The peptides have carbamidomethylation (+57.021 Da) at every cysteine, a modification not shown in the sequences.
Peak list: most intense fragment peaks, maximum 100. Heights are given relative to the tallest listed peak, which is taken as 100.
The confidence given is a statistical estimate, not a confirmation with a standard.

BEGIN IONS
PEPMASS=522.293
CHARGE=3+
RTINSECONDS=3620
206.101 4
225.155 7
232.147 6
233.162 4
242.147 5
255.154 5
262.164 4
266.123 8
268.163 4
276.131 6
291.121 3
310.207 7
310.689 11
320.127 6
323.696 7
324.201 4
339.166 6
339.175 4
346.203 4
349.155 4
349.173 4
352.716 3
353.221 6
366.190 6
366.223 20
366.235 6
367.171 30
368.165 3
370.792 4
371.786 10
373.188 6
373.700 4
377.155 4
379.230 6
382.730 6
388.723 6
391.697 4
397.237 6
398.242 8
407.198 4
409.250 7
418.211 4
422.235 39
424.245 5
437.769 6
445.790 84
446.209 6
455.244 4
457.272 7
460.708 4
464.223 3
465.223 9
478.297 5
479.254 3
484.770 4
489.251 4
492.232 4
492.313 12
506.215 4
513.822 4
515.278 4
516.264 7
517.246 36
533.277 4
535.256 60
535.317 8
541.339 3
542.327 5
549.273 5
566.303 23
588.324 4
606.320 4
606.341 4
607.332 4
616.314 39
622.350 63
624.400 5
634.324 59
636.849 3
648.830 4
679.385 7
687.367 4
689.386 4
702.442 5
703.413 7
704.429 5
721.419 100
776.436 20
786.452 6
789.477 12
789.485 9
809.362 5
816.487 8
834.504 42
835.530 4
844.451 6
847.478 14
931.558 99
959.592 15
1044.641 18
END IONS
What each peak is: 266.123 (b(3)) | 268.163 (y(5)^2) | 276.131 (int. FGA) | 310.207 (int. PLV) | 366.190 (b(8)^2) | 422.235 (y(4)) | 457.272 (y(9)-H2O^2) | 533.277 (b(6)) | 535.317 (y(5)) | 616.314 (b(7)-H2O) | 622.350 (y(6)) | 634.324 (b(7)) | 636.849 (b(13)-H2O^2) | 703.413 (y(7)-H2O) | 721.419 (y(7)) | 816.487 (y(8)-H2O) | 834.504 (y(8)) | 844.451 (b(9)) | 931.558 (y(9))
Shortlist:
1) AGHVPATPLVSIFGAK - 0.99
PTMs: none
Matched intensity: 43%
Cleavages seen: 8 of 15
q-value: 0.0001
Measured neutral mass: 1563.857 Da
Residues whose order the peaks leave open: A1-H3, V4-A6, F13-K16

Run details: Proteolysis: trypsin.